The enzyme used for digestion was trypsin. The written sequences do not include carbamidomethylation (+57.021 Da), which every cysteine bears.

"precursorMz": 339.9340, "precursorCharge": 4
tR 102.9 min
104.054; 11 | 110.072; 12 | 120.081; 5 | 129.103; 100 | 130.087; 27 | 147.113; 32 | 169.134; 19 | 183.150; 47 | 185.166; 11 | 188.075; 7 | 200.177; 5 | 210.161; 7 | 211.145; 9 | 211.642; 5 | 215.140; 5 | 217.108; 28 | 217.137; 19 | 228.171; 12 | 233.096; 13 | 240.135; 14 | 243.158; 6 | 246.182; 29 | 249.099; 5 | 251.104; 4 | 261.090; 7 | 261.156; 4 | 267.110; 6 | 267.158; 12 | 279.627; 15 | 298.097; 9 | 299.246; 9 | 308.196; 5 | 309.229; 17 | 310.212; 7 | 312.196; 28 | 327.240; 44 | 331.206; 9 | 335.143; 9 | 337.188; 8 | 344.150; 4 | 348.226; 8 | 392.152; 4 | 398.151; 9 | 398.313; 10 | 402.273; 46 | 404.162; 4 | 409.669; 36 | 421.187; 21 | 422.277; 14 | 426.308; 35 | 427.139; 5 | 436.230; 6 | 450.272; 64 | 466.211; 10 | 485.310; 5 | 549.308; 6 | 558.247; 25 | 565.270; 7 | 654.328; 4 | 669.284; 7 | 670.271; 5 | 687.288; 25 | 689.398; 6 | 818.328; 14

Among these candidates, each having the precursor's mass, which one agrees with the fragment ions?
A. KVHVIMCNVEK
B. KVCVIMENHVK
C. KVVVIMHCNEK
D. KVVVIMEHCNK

Option: D; peptide: KVVVIMEHCNK. Matched b and y ions stand at 3 for A, 4 for B, 10 for C and 13 for D.

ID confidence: 0.99
Peak annotations:
- 147.113: y1
- 261.156: y2
- 421.187: y3
- 558.247: y4
- 279.627: y4++
- 687.288: y5
- 344.150: y5++
- 818.328: y6
- 409.669: y6++
- 466.211: y7++
- 228.171: b2
- 327.240: b3
- 426.308: b4
- 129.103: y1-H2O
- 130.087: y1-NH3
- 404.162: y3-NH3
- 669.284: y5-H2O
- 335.143: y5-H2O++
- 210.161: b2-H2O
- 211.145: b2-NH3
- 309.229: b3-H2O
- 310.212: b3-NH3
- 200.177: a2
- 299.246: a3
- 398.313: a4
- 233.096: internal ME-CO
- 249.099: internal EH-H2O
- 261.090: internal ME
- 267.110: internal EH
- 298.097: internal HC
- 398.151: internal MEH
- 427.139: internal EHC
- 104.054: M immonium
- 110.072: H immonium